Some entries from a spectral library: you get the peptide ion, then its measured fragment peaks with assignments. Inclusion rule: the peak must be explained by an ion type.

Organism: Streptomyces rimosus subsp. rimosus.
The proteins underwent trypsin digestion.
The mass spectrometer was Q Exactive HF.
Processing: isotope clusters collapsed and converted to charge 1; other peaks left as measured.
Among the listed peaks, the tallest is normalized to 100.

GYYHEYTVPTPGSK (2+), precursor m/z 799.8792
388.220 -> I=100 = y4+; 110.072 -> I=54 = immonium H; 586.321 -> I=51 = y6+; 136.076 -> I=39 = immonium Y; 949.503 -> I=27 = y9+;
1215.607 -> I=24 = y11+; 650.260 -> I=22 = b5+; 995.433 -> I=21 = b8-H2O+; 1078.548 -> I=20 = y10+; 129.103 -> I=17 = y1-H2O+;
493.222 -> I=17 = a4+; 568.313 -> I=14 = y6-H2O+; 267.111 -> I=13 = HE internal; 221.092 -> I=13 = b2+; 370.210 -> I=12 = y4-H2O+;
914.366 -> I=12 = b7+; 521.219 -> I=11 = b4+; 301.130 -> I=11 = YH internal; 147.112 -> I=11 = y1+; 685.398 -> I=10 = y7+;
234.144 -> I=10 = y2+; 291.167 -> I=10 = y3+; 1013.447 -> I=9 = b8+; 896.363 -> I=9 = b7-H2O+; 762.373 -> I=9 = y13-H2O++
Confidence: very strong, 99%

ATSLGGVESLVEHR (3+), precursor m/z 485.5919
110.072 -> I=100 = immonium H; 185.165 -> I=62 = LV-CO internal; 175.120 -> I=61 = y1+; 869.451 -> I=48 = y7+; 173.129 -> I=47 = SL-CO internal;
540.290 -> I=43 = y4+; 740.408 -> I=42 = y6+; 1082.565 -> I=30 = y10+; 145.098 -> I=29 = a2+; 312.179 -> I=28 = y2+;
173.093 -> I=25 = b2+; 441.221 -> I=24 = y3+; 201.124 -> I=21 = SL internal; 213.160 -> I=15 = LV internal; 155.082 -> I=15 = b2-H2O+;
653.376 -> I=15 = y5+; 102.056 -> I=13 = immonium E; 851.443 -> I=13 = y7-H2O+; 242.114 -> I=12 = b3-H2O+; 171.114 -> I=11 = LG internal;
214.119 -> I=11 = GGV internal
Confidence: very strong, 99%

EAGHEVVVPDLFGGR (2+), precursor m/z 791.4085
1015.483 -> I=100 = b10-H2O+; 761.396 -> I=22 = y7+; 959.532 -> I=18 = y9+; 1058.603 -> I=15 = y10+; 1187.645 -> I=14 = y11+;
860.466 -> I=12 = y8+; 110.072 -> I=12 = immonium H; 169.134 -> I=12 = VP-CO internal; 232.141 -> I=12 = y2+; 549.317 -> I=11 = y5+;
524.212 -> I=9 = b5+; 197.129 -> I=8 = VP internal; 623.281 -> I=8 = b6+; 506.201 -> I=7 = b5-H2O+; 395.167 -> I=7 = b4+;
175.119 -> I=7 = y1+; 120.081 -> I=6 = immonium F; 722.351 -> I=5 = b7+; 377.158 -> I=5 = b4-H2O+; 605.268 -> I=4 = b6-H2O+;
367.173 -> I=4 = a4+
Confidence: very strong, 99%

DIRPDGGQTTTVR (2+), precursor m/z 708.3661
1300.700 -> I=100 = y12+; 175.120 -> I=28 = y1+; 1031.515 -> I=21 = y10+; 819.434 -> I=15 = y8+; 597.301 -> I=9 = b5+;
385.221 -> I=7 = b3+; 201.124 -> I=5 = a2+; 274.188 -> I=4 = y2+; 585.799 -> I=3 = y11-NH3++; 1187.620 -> I=3 = y11+;
482.275 -> I=3 = b4+; 158.093 -> I=3 = y1-NH3+; 112.088 -> I=2 = immonium R-NH3
Confidence: very strong, 99%

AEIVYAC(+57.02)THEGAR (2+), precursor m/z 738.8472
1064.460 -> I=100 = y9+; 901.396 -> I=48 = y8+; 201.087 -> I=45 = b2+; 314.172 -> I=43 = b3+; 1163.530 -> I=31 = y10+;
830.361 -> I=26 = y7+; 136.076 -> I=14 = immonium Y; 175.120 -> I=13 = y1+; 173.093 -> I=11 = a2+; 303.177 -> I=10 = y3+;
670.326 -> I=9 = y6+; 582.263 -> I=9 = y10++; 432.218 -> I=9 = y4+; 185.166 -> I=8 = IV-CO internal; 569.282 -> I=7 = y5+;
413.241 -> I=6 = b4+; 213.161 -> I=5 = IV internal
Confidence: very strong, 99%